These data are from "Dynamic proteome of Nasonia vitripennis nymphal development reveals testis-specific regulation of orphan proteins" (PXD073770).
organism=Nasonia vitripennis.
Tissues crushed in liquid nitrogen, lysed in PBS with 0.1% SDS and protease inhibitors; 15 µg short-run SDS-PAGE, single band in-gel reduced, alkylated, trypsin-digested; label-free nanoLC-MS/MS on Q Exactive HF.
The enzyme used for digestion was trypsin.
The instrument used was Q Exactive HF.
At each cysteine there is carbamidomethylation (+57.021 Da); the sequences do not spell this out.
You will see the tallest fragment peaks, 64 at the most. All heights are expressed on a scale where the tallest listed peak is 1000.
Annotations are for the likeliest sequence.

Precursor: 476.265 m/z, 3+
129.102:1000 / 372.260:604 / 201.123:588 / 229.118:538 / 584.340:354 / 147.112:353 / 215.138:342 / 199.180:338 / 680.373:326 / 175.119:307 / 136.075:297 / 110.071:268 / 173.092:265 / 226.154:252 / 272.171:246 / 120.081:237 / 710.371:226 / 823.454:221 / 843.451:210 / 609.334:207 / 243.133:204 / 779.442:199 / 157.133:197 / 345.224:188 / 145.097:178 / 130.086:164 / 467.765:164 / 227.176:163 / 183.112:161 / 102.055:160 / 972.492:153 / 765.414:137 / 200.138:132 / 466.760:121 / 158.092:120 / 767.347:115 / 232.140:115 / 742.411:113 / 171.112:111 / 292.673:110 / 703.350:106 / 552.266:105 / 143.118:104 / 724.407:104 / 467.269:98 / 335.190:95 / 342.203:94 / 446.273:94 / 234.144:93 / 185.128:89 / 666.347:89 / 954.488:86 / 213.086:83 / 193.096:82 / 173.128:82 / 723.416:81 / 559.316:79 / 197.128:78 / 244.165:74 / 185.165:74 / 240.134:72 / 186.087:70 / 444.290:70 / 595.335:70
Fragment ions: 102.055 [imm E], 129.102 [y1-H2O], 130.086 [y1-NH3], 147.112 [y1], 201.123 [a2], 229.118 [b2], 292.673 [y5++], 342.203 [b3], 372.260 [y3], 584.340 [b5], 724.407 [y7-H2O], 742.411 [b7], 843.451 [b8], 954.488 [y9-H2O], 972.492 [y9]
Call: VEILETGTPDPKK (prob. 0.99)
Modified residues: none; Formula: C63H107N15O22; Calculated mass: 1425.7715 Da; Intensity explained: 38%